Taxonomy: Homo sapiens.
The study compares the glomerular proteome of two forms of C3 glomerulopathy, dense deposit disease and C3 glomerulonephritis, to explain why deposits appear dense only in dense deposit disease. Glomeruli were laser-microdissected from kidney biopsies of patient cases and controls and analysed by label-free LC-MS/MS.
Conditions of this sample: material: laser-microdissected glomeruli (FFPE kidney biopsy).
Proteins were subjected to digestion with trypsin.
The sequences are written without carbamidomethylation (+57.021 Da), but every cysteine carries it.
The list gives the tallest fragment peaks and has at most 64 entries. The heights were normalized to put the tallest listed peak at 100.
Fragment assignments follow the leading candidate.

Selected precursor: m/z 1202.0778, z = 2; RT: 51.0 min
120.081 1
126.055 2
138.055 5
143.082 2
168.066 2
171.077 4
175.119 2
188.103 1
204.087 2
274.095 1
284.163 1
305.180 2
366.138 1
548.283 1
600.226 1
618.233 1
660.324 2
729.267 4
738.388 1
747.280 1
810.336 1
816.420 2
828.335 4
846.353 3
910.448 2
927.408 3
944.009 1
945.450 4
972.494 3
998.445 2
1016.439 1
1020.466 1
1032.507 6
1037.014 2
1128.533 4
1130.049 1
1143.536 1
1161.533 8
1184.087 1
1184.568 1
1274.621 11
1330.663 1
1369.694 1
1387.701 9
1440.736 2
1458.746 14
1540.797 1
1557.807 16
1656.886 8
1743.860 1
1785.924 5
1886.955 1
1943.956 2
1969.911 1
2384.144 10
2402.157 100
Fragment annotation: 1557.81 is y14 | 1458.75 is y13 | 1274.62 is y11 | 1387.70 is y12 | 1656.89 is y15 | 1161.53 is y10 | 1032.51 is y9 | 1785.92 is y16 | 945.45 is y8 | 828.34 is b9-H2O | 729.27 is b8-H2O | 972.49 is y18 2+ | 927.41 is b10-H2O | 846.35 is b9 | 816.42 is y7 | 660.32 is y6 | 998.45 is b11-H2O | 1943.96 is y18 | 305.18 is y3 | 1037.01 is y19 2+ | 1440.74 is y13-H2O | 1143.54 is y10-H2O | 1743.86 is b17 | 1369.69 is y12-H2O | 1969.91 is b19 | 618.23 is b7 | 747.28 is b8 | 1016.44 is b11 | 1130.05 is y21 2+ | 1886.96 is y17 | 1540.80 is y14-NH3 | 600.23 is b7-H2O
Leading candidate: GSGEEGTEVVALLESERPEEGTK, probability 99%
Modified residues: none
Chemical formula: C99H163N27O42
Monoisotopic mass: 2402.1449 Da
Precursor mass error: -1.6 ppm
Share of listed intensity explained: 45%
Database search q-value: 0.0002
Protein: Podocin (NPHS2, Q9NP85)
Location: 72-94
Observed mass: 2402.141 Da
Residues the ladder does not order: G1-S2, G3-E4, P18-E19, G21-K23